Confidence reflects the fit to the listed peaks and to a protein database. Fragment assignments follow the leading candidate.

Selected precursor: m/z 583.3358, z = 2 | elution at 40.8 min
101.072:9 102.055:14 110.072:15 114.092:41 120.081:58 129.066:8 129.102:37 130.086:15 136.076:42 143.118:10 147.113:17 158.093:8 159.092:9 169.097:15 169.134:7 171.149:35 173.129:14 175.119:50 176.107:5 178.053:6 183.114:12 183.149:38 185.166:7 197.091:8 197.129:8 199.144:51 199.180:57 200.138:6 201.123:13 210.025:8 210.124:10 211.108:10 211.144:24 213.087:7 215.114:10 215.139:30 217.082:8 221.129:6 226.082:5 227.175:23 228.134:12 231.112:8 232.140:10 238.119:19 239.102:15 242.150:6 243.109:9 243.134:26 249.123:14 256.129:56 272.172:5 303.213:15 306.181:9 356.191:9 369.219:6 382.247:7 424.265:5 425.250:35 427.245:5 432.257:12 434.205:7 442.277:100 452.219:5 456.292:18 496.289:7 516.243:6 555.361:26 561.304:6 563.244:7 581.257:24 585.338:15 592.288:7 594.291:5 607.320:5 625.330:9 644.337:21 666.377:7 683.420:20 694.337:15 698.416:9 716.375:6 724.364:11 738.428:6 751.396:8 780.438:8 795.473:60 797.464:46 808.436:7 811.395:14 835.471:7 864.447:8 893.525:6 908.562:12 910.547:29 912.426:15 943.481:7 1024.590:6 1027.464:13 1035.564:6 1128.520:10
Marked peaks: immonium Q = 101.072, a_1 = 114.092, y_1-NH3 = 158.093, y_1 = 175.119, y_2-NH3 = 215.114, a_2 = 228.134, y_2 = 232.140, b_2-H2O = 238.119, b_2-NH3 = 239.102, b_2 = 256.129, internal-LNQ = 356.191, y_4-H2O = 424.265, y_4-NH3 = 425.250, y_4 = 442.277, y_5 = 555.361, b_5-NH3 = 594.291, y_6 = 683.420, y_7-NH3 = 780.438, y_7 = 797.464, y_8-NH3 = 893.525, y_8 = 910.547, y_9 = 1024.590
Interpretation: [Acetyl]-VNLNQIPLGR (0.99)
Chemical formula: C51H88N16O15; Monoisotopic mass: 1164.6615 Da; Bond coverage: 8 of 9; Neutral mass: 1164.657 Da

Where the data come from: Material from Homo sapiens was analysed. Conditions of this sample: material: ejaculated spermatozoa. Cleavage enzyme: trypsin. Fragmentation type: HCD.